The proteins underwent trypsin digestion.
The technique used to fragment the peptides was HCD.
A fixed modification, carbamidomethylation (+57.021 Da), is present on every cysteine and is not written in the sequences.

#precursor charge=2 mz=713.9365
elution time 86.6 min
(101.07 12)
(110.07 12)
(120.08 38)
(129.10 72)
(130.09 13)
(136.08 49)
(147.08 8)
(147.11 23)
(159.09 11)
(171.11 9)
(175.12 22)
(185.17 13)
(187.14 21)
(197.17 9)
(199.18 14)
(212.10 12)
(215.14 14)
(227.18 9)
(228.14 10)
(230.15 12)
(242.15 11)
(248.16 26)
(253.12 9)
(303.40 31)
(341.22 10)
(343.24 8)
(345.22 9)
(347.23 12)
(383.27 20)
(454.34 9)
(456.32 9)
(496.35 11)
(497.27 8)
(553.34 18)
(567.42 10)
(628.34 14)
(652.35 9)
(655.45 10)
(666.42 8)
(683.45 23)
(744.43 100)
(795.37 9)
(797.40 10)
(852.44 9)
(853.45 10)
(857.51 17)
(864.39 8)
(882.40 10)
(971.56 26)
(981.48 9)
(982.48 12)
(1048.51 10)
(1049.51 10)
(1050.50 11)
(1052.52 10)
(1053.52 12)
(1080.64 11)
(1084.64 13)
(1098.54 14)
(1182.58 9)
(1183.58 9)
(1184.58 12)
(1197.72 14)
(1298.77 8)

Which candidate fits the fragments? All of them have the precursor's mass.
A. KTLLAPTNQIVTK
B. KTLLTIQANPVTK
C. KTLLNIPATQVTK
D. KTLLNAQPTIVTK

The answer is KTLLNIPATQVTK, option C. Matched b and y ions stand at 11 for A, 11 for B, 14 for C and 12 for D.

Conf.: near certain
Peaks accounted for: y1 = 147.11, y2 = 248.16, y3 = 347.23, y7 = 744.43, y8 = 857.51, y9 = 971.56, y10 = 1084.64, y11 = 1197.72, y12 = 1298.77, b2 = 230.15, b3 = 343.24, b4 = 456.32, b6 = 683.45, b10 = 1080.64, y1-H2O = 129.10, y1-NH3 = 130.09, b5-NH3 = 553.34, b6-NH3 = 666.42, a6 = 655.45, internal LLN = 341.22, internal PATQV = 497.27, imm Q = 101.07